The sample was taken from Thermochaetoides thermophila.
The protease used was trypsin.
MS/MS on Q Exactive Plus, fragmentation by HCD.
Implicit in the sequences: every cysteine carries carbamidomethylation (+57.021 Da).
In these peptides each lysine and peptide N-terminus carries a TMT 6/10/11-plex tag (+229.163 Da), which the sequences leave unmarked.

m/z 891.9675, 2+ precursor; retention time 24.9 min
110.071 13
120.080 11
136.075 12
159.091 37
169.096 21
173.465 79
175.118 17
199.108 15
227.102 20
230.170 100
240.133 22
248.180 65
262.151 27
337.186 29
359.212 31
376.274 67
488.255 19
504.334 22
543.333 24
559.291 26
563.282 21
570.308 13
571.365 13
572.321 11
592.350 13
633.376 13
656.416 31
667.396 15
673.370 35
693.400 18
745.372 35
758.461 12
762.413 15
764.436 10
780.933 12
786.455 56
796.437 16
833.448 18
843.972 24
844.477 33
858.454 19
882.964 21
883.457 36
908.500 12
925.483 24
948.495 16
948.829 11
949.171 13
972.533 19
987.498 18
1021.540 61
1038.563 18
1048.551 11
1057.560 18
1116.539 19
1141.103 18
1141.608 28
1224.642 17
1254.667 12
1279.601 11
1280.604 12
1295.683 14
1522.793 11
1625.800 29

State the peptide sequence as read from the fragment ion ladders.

With a charge of 2+, the precursor at m/z 891.9675 amounts to 1781.920 Da as a neutral molecule.

Beginning at water plus a proton (19.018), read the y ions from the C-terminus:
y1 376.274: +357.256 = K(+229.16)
y2 504.334: +128.060 = Q
y3 667.396: +163.062 = Y
y4 796.437: +129.041 = E
y5 925.483: +129.046 = E
y6 1038.563: +113.080 = L/I
y7 1224.642: +186.079 = W
y8 1295.683: +71.041 = A
Step from the last y ion to MH+: 487.24 = a gap consistent with E + E, after taking off the terminal +229.16

Start at 1.007 (a proton) and follow the b series from the N-terminus:
b1 359.212: +358.205 = E with the terminal +229.16
b2 488.255: +129.043 = E
b3 559.291: +71.036 = A
b4 745.372: +186.081 = W
b5 858.454: +113.082 = L/I
b6 987.498: +129.044 = E
b7 1116.539: +129.041 = E
b8 1279.601: +163.062 = Y
Final b -> MH+ less water: 485.32 = a gap that could be K(+229.16) + Q

The spectrum matches EEAWIEEYQK, whose calculated mass is 1781.924 Da. The ladders do not distinguish L from I.

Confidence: secure
Assignments:
376.274,y1
504.334,y2
667.396,y3
796.437,y4
925.483,y5
1038.563,y6
1224.642,y7
1295.683,y8
359.212,b1
488.255,b2
559.291,b3
745.372,b4
858.454,b5
987.498,b6
1116.539,b7
1279.601,b8
1021.540,y6-NH3
882.964,p-H2O++
883.457,p-NH3++
136.075,Imm-Y
159.091,Imm-W
230.170,whole tag
1280.604,b8 M+1